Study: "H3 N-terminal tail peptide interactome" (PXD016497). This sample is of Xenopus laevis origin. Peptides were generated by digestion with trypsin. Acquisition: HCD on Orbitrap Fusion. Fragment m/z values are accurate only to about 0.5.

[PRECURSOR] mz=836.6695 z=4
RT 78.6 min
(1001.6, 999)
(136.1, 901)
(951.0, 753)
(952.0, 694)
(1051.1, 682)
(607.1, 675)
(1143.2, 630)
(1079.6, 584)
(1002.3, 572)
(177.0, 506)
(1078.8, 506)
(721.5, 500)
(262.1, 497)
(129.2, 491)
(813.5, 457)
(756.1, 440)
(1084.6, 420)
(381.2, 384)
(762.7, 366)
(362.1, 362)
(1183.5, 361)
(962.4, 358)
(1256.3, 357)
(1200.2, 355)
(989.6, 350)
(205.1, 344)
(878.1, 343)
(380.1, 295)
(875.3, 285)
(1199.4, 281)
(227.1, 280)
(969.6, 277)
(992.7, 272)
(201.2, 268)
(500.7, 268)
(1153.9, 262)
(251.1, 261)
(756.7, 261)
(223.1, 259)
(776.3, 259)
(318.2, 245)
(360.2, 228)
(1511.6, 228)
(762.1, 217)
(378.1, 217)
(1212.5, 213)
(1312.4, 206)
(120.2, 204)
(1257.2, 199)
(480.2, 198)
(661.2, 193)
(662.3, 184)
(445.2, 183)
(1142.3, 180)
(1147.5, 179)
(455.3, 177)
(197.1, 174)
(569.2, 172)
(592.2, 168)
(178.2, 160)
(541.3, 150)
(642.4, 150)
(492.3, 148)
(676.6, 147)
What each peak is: 541.3 y4, 500.7 y8^2, 1212.5 y10 +PD, 607.1 y10^2, 1511.6 y13 +EAV, 878.1 y15^2 +ED, 992.7 y17^2 +VE, 1078.8 y19^2 +GD, 762.1 y20^3 +K, 1199.4 y21^2 +L, 1312.4 y23^2 +IL, 875.3 y23^3, 251.1 b2 +YS, 380.1 b3 +E, 721.5 b6 +IDI, 362.1 b3-H2O, 223.1 a2, 136.1 imm Y
Candidate peptides:
* YSEIDIILLKGDVEEDEAVPDSEQDIRPR - 0.99
Molecular formula: C144H231N37O54
Theoretical neutral mass: 3342.6467 Da
Precursor mass error: +0.7 ppm
Bond coverage: 12 of 28
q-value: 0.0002
Order not shown by the fragments: Y1-S2, I4-I6, G11-D12, V13-E14, E15-D16, E17-V19, P20-D21, S22-D25, I26-R29